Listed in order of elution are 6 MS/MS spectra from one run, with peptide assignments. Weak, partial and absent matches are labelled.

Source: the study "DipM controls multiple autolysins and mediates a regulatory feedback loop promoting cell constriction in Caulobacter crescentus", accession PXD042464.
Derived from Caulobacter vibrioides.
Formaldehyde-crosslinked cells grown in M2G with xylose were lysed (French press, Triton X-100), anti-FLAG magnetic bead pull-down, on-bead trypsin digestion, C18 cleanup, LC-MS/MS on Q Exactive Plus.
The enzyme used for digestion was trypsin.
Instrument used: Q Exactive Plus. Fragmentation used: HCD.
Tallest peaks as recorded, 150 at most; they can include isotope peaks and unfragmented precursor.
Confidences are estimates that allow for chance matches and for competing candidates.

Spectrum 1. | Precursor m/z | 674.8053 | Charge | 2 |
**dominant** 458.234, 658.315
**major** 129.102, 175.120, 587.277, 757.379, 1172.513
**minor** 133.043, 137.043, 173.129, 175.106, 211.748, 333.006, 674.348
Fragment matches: a2 (173.129); y1 (175.120); y4 (458.234); y5 (587.277); y6 (658.315); y7 (757.379)
Ranked matches:
  ISDEM[Oxidation]VAEGPER - 90%
Modified residues: oxidation on M5
Elemental formula: C54H89N15O23S
Calculated monoisotopic mass: 1347.5976 Da
Explained intensity: 65%
Bond coverage: 5 of 11
Species: Caulobacter vibrioides

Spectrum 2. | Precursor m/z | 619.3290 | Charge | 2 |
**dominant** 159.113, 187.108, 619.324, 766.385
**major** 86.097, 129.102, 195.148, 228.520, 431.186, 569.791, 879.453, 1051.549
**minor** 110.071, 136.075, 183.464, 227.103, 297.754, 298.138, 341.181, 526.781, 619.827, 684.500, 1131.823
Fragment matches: immonium L/I (86.097); y1-18 (129.102); immonium Y (136.075); a2 (159.113); b2 (187.108); b4-18 (341.181); y7 (766.385); y8 (879.453); y10 (1051.549)
Ranked matches:
  SVTAIGDRYGAK - 90%
Modified residues: none
Elemental formula: C53H88N16O18
Calculated monoisotopic mass: 1236.6463 Da
Explained intensity: 48%
Bond coverage: 3 of 11
Species: Caulobacter vibrioides

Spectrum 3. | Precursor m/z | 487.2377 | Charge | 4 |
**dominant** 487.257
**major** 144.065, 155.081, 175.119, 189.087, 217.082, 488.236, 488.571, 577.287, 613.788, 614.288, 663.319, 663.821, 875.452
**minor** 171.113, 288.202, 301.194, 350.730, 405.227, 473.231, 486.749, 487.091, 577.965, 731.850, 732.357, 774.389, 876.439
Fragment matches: int PG (155.081); int GI (171.113); y1 (175.119); a2 (189.087); b2 (217.082); y2 (288.202); int PGIH (405.227); y7^2 (473.231); y15^3 (577.287); y10^2 (613.788); y10^2 isotope (614.288); y11^2 (663.319); y11^2 isotope (663.821); y12^2 (731.850); y12^2 isotope (732.357)
Ranked matches:
  DTPGIHVSGHPC[Carbamidomethyl]RDELR - 90%
Modified residues: carbamidomethylation on C12
Elemental formula: C80H128N28O27S
Calculated monoisotopic mass: 1944.9224 Da
Explained intensity: 55%
Bond coverage: 7 of 16
Species: Caulobacter vibrioides

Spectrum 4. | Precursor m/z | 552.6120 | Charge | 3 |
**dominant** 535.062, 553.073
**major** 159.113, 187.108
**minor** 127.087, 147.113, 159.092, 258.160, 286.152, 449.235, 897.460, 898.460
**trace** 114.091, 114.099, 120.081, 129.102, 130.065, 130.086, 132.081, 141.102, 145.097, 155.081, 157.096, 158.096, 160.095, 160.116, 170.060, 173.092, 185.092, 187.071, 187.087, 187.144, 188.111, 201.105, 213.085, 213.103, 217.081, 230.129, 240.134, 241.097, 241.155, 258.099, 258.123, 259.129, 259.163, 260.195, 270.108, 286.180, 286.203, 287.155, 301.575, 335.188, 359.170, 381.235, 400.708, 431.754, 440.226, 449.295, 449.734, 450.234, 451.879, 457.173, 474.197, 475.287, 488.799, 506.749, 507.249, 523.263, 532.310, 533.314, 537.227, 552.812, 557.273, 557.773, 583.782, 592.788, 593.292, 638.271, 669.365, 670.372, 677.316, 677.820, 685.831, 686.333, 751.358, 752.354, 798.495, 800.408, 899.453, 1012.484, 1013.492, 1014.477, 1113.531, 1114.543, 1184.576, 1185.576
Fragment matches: y1-18 (129.102); y1-17 (130.086); int AT-28 (145.097); y1 (147.113); int AT-18 (155.081); immonium W (159.092); a2 (159.113); immonium W isotope (160.095); a2 isotope (160.116); int AT (173.092); b2 (187.108); b2 isotope (188.111); int TD (217.081); int WA-28 (230.129); int WA (258.123); int WA isotope (259.129); y2 (260.195); y6^2 (335.188); int WAT (359.170); y7^2 (400.708); y8-18^2 (440.226); y8^2 (449.235); y8^2 isotope (449.734); y8^2 2nd isotope (450.234); int WATD (474.197); y4 (475.287); y9^2 (506.749); y9^2 isotope (507.249); y5 (532.310); y5 isotope (533.314); int PMHGN (537.227); y10^2 (557.273); y10^2 isotope (557.773); y11-18^2 (583.782); y11^2 (592.788); y11^2 isotope (593.292); int PMHGNT (638.271); y6 (669.365); y6 isotope (670.372); y12-17^2 (677.316); y12-17^2 isotope (677.820); y12^2 (685.831); y12^2 isotope (686.333); y7 (800.408); y8 (897.460); y8 isotope (898.460); y9 (1012.484); y9 isotope (1013.492); y10 (1113.531); y10 isotope (1114.543); y11 (1184.576); y11 isotope (1185.576)
Ranked matches:
  SVVWATDPMHGNTLK - 99%
Modified residues: none
Elemental formula: C73H114N20O22S
Calculated monoisotopic mass: 1654.8137 Da
Explained intensity: 45%
Bond coverage: 12 of 14
Species: Caulobacter vibrioides

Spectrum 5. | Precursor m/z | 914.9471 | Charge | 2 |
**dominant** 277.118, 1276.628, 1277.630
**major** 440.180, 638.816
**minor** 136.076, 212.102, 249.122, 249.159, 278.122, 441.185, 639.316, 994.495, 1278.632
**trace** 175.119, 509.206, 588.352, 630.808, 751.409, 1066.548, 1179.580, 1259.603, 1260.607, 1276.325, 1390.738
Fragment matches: immonium Y (136.076); y1 (175.119); int PN (212.102); a2 (249.122); b2 (277.118); b2 isotope (278.122); b3 (440.180); b3 isotope (441.185); y5 (588.352); y11^2 (638.816); y11^2 isotope (639.316); y6 (751.409); y8 (994.495); y10 (1179.580); y11-17 (1259.603); y11-17 isotope (1260.607); y11 (1276.628); y11 isotope (1277.630); y11 2nd isotope (1278.632)
Ranked matches:
  FEYLPNANEYNSIVR - 99%
Modified residues: none
Elemental formula: C83H121N21O26
Calculated monoisotopic mass: 1827.8792 Da
Explained intensity: 94%
Bond coverage: 8 of 14
Species: Caulobacter vibrioides

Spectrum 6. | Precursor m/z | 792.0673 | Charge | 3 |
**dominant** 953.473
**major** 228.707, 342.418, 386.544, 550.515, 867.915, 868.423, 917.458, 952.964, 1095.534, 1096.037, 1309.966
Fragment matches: y15^2 (867.915); y15^2 isotope (868.423); y16^2 (917.458); y17^2 (952.964); y17^2 isotope (953.473); y20^2 (1095.534); y20^2 isotope (1096.037)
Ranked matches:
  LADGLAVAEFATLEEGETEPRR - 60%